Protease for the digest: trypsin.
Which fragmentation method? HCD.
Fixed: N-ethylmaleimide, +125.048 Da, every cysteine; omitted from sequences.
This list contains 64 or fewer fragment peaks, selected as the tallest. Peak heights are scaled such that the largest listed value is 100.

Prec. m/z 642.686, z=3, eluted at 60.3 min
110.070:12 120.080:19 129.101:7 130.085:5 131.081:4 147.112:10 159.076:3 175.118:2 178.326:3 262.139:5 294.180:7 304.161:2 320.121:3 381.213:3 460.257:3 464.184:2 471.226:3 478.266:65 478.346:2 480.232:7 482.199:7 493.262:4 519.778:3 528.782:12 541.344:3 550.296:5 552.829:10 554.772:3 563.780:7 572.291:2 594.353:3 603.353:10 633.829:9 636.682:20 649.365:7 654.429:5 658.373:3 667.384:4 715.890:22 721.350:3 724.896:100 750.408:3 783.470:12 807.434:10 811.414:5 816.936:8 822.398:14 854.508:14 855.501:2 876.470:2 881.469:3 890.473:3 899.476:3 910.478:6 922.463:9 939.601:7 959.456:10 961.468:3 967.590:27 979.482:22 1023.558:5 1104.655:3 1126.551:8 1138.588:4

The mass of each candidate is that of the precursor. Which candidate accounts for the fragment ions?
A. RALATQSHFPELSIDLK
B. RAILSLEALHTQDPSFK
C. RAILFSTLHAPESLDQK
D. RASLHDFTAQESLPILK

Answer: B, RAILSLEALHTQDPSFK.

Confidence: very strong, 99%
Assigned peaks:
  110.070 Imm-H
  120.080 Imm-F
  129.101 y(1)-H2O
  130.085 y(1)-NH3
  147.112 y(1)
  294.180 y(2)
  381.213 y(3)
  460.257 y(4)-H2O
  471.226 y(8)-H2O++
  478.266 y(4)
  480.232 y(8)++
  482.199 int. HTQD
  541.344 b(5)
  552.829 b(10)++
  563.780 y(10)-NH3++
  572.291 y(10)++
  594.353 b(11)-H2O++
  603.353 b(11)++
  636.682 parent-H2O+++
  654.429 b(6)
  658.373 b(12)-H2O++
  667.384 b(12)++
  715.890 b(13)-H2O++
  721.350 y(6)
  724.896 b(13)++
  783.470 b(7)
  816.936 b(15)++
  822.398 y(7)
  854.508 b(8)
  876.470 y(16)-H2O++
  881.469 b(16)-H2O++
  890.473 b(16)++
  939.601 a(9)
  959.456 y(8)
  967.590 b(9)
  1104.655 b(10)
  1126.551 y(10)-NH3
Another precursor seems to contribute: SAFGDGTVFVER, 2+, precursor 642.81. Ions: b(2) 159.076, y(1) 175.118, y(2) 304.161, y(4) 550.296, y(5) 649.365, y(7) 807.434, y(8) 922.463, y(9) 979.482